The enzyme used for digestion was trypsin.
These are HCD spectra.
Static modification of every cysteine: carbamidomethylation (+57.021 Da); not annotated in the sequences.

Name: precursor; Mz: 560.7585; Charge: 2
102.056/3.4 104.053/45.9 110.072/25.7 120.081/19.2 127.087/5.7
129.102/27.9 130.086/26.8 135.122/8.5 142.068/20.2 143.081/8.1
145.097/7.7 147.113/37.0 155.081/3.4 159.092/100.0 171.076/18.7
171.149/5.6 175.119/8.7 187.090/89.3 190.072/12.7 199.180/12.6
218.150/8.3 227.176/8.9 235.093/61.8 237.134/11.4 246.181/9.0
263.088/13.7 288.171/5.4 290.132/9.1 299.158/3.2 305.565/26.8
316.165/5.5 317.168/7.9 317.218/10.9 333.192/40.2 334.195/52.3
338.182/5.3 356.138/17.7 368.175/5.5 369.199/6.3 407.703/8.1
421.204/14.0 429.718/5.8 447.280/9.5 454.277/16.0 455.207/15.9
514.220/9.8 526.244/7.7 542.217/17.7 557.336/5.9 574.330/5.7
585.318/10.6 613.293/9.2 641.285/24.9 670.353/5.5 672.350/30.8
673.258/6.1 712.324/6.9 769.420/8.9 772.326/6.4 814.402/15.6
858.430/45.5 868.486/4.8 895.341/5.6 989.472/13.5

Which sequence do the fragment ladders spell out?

The precursor ion at m/z 560.7585 carries charge 2+, so its neutral mass is 1119.502 Da.

Starting from water plus a proton (19.018), the y series reads from the C-terminus:
y1 147.113: +128.095 = K
y2 218.150: +71.037 = A
y3 317.218: +99.068 = V
y4 454.277: +137.059 = H
y5 585.318: +131.041 = M
y6 672.350: +87.032 = S
y7 858.430: +186.080 = W
y8 989.472: +131.042 = M
Step from the last y ion to MH+: 131.04 = M

The peptide assignment is MMWSMHVAK, for which the calculated mass is 1119.503 Da.

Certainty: 99%
Marked peaks:
imm(M)	104.053
imm(H)	110.072
y1-H2O	129.102
y1-NH3	130.086
y1	147.113
imm(W)	159.092
y2	218.150
a2	235.093
internal HV	237.134
b2	263.088
y3	317.218
internal SMH	356.138
internal MHV	368.175
y7-NH3^2	421.204
y7^2	429.718
y4	454.277
internal SMHV	455.207
internal WSMH	542.217
y5	585.318
y6	672.350
y7	858.430
y8	989.472